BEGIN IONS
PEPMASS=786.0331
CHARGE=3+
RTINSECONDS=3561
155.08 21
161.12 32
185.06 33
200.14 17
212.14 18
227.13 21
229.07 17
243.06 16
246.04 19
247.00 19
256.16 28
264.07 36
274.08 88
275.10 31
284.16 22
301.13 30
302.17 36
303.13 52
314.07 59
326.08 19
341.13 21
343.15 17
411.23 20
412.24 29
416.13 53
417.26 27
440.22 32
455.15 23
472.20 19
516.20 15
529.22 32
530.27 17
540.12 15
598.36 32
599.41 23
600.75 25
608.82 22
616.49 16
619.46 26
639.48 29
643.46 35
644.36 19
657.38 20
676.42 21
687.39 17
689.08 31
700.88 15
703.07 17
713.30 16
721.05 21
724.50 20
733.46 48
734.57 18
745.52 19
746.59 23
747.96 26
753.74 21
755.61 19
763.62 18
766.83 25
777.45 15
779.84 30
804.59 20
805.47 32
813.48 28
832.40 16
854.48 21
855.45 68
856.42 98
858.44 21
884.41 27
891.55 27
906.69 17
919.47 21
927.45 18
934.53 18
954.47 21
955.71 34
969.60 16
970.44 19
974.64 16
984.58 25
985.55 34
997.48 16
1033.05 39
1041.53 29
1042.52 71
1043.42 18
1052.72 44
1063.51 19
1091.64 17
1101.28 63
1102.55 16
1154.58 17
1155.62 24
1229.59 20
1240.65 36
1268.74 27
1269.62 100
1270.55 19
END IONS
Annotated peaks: [(155.08, "y1"), (264.07, "a2"), (274.08, "b2-18"), (516.20, "y4"), (529.22, "b9^2+"), (676.42, "y5"), (689.08, "y17^3+"), (713.30, "b6-18"), (891.55, "y15^2+"), (927.45, "y7"), (984.58, "y16^2+"), (1033.05, "y17^2+"), (1101.28, "b18^2+")]
Sequence: QYPWGVVQVENENHC(+57.02)DFVK(+8.01) (0.95)
Modified residues: carbamidomethylation on C15 and a heavy SILAC label on K19
Chemical formula: C99[13C]6H150N26[15N]2O32S
Precursor error: -2.5 ppm
Matched intensity: 16%
Precursor neutral mass: 2355.077 Da
Residues whose order the peaks leave open: Q1-Y2, G5-V9, E10-E12, N13-H14, D16-V18

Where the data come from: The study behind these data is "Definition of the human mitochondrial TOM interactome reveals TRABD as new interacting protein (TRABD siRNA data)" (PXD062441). The sample derives from Homo sapiens. Experimental condition: strain: HEK293 Flp-In T-REx; material: whole cell lysate; medium: SILAC DMEM high glucose with 10% dialyzed FBS; time: 72 h after siRNA transfection; silac mix: TRABD siRNA versus non-targeting siRNA. Protease for the digest: trypsin. The instrument in this experiment was Orbitrap Ascend; ions were fragmented by HCD. Fragment tolerance: 0.5 m/z.